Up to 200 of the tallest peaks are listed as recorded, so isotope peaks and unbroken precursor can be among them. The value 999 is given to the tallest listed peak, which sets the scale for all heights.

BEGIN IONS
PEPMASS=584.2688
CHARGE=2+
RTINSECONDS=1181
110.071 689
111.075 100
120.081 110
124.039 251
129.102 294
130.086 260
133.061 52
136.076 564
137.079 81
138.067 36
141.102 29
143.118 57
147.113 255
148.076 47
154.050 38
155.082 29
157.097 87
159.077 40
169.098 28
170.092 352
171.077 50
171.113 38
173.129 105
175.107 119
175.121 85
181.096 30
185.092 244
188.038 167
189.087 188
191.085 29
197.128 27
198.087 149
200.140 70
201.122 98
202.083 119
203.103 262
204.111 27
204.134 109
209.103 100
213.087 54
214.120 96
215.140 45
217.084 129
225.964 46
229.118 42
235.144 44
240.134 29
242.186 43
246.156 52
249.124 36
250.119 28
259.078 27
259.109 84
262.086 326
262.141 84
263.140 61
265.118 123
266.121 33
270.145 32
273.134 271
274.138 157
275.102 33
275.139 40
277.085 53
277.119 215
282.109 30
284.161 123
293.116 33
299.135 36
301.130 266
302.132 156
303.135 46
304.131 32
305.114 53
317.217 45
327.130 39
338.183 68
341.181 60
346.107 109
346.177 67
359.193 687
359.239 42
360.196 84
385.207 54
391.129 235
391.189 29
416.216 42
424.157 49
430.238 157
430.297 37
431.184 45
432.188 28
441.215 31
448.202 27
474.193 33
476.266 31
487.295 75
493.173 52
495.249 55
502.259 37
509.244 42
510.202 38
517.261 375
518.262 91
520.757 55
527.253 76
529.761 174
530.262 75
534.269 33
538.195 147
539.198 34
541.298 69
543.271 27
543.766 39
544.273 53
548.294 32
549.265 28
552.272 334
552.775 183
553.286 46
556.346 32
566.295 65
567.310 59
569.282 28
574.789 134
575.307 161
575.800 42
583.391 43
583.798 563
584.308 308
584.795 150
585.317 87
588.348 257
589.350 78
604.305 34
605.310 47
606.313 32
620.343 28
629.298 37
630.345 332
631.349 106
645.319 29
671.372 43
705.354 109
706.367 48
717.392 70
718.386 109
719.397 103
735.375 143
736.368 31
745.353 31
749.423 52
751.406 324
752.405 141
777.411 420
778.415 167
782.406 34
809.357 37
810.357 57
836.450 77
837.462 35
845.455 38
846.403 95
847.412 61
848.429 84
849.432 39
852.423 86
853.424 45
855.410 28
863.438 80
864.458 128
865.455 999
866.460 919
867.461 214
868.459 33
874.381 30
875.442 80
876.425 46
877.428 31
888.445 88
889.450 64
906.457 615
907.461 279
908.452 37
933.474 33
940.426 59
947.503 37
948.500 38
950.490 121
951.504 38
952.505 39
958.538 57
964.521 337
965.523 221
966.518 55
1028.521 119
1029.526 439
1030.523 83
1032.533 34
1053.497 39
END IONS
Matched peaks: 359.193 (y3+), 906.457 (y8+), 777.411 (y7+), 517.261 (y5+), 552.272 (precursor-CH4SO++), 630.345 (y6+), 262.086 (b2+), 129.102 (y1-H2O+), 907.461 (y8+ M+1), 130.086 (y1-NH3+), 147.113 (y1+), 391.129 (b3+), 552.775 (precursor-CH4SO++ M+1), 778.415 (y7+ M+1), 198.087 (b2-CH4SO+), 538.195 (b4+), 120.081 (imm F), 631.349 (y6+ M+1), 518.262 (y5+ M+1), 888.445 (y8-H2O+), 262.141 (y2+), 360.196 (y3+ M+1), 527.253 (y9++), 889.450 (y8-H2O+ M+1), 341.181 (y3-H2O+), 495.249 (y9-CH4SO++), 424.157 (int. M[+15.9949]EF), 327.130 (b3-CH4SO+), 1053.497 (y9+), 510.202 (a4+), 809.357 (b7+), 539.198 (b4+ M+1), 745.353 (b7-CH4SO+)
Top candidate: [+57.0215]-GM[+15.9949]EFLSAPDK [probable, 90%]
Modified residues: carbamidomethylation on the N-terminus and oxidation on M2 | Calculated mass: 1166.5278 Da | Mass error: -4.0 ppm | Share of listed intensity explained: 27% | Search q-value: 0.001 | Residues the ladder does not order: S6-A7

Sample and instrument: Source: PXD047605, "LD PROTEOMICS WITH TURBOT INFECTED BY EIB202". Sample species: Scophthalmus maximus. Conditions of this sample: material: liver lipid droplets; time: 48 hours post-injection; treatment: PBS injection (control). Protein cleavage by trypsin. Run on Q Exactive HF, fragmented with HCD.